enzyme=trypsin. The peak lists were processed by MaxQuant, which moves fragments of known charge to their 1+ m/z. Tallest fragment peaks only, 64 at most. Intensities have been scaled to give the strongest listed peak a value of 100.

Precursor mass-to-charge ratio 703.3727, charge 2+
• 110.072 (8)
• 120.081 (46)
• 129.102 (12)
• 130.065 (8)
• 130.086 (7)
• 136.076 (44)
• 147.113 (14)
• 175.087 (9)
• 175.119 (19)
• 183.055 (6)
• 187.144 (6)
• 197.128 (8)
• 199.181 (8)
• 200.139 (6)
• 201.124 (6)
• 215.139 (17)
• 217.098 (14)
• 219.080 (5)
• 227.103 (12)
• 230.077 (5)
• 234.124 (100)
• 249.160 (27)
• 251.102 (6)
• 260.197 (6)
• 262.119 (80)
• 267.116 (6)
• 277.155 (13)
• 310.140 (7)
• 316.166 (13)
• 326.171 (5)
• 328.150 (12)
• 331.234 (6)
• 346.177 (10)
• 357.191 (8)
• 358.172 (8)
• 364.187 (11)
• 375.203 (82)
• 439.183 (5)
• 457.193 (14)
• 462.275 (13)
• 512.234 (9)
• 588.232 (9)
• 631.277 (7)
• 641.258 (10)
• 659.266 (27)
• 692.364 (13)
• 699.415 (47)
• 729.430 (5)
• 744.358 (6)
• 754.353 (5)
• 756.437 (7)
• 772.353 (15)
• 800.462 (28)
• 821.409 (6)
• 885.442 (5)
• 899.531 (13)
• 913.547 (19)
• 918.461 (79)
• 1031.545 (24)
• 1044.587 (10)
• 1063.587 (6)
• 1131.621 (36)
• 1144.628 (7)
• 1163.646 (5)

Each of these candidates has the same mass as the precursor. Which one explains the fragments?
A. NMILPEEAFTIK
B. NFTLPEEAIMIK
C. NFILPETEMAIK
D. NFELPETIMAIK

Result: C, NFILPETEMAIK.

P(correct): 0.99
Fragment annotation: y1 147.113 | y2 260.197 | y3 331.234 | y4 462.275 | y6 692.364 | y7 821.409 | y8 918.461 | y9 1031.545 | y10 1144.628 | b2 262.119 | b3 375.203 | y1-H2O 129.102 | y1-NH3 130.086 | b3-H2O 357.191 | a2 234.124 | internal-PE 227.103 | internal-PET-H2O 310.140 | internal-PET 328.150 | internal-PETE 457.193 | internal-PETEM 588.232 | internal-PETEMA 659.266 | immonium F 120.081